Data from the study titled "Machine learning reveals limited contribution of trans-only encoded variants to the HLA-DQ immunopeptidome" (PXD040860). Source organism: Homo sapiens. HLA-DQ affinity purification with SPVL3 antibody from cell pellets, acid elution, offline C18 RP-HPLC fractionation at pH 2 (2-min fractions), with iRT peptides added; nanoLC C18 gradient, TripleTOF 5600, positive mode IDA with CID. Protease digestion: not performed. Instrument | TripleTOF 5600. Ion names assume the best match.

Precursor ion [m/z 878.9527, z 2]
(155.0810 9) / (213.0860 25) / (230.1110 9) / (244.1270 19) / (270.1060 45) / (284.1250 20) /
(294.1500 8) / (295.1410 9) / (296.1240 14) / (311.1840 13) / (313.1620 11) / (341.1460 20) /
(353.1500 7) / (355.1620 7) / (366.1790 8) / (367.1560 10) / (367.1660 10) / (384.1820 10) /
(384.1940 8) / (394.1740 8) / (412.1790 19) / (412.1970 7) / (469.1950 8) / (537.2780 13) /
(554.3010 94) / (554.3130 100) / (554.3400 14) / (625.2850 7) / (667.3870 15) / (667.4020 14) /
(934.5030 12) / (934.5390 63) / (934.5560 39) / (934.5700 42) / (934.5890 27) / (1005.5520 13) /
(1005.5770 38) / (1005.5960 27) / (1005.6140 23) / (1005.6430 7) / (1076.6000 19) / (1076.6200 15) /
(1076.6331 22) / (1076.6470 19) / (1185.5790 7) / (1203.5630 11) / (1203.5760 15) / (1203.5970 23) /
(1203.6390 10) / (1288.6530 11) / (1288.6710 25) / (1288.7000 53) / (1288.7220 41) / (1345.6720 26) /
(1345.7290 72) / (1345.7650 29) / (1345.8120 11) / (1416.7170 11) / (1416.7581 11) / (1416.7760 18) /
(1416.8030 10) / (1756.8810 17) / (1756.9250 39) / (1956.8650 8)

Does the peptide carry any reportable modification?
None.

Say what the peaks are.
[(244.1270, "y2"), (554.3010, "y5"), (667.3870, "y6"), (934.5390, "y9"), (1005.5770, "y10"), (1076.6200, "y11"), (1288.7000, "y13"), (1345.7290, "y14"), (1416.7581, "y15"), (155.0810, "b2"), (270.1060, "b3"), (341.1460, "b4"), (412.1790, "b5"), (469.1950, "b6"), (1203.5970, "b14"), (537.2780, "y5-NH3"), (394.1740, "b5-H2O"), (1185.5790, "b14-H2O"), (1756.8810, "prec"), (284.1250, "int PDA"), (311.1840, "int PGR"), (355.1620, "int PDAA")]

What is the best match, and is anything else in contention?
GPDAAGPDAAGPLLPGRPQ - 0.99

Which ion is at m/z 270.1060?
The peak at m/z 270.1060 is assigned to b3, which represents the first 3 residues (GPD), charge 1+.

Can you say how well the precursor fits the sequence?
Error in ppm: +0.3 (calculated m/z 878.9525).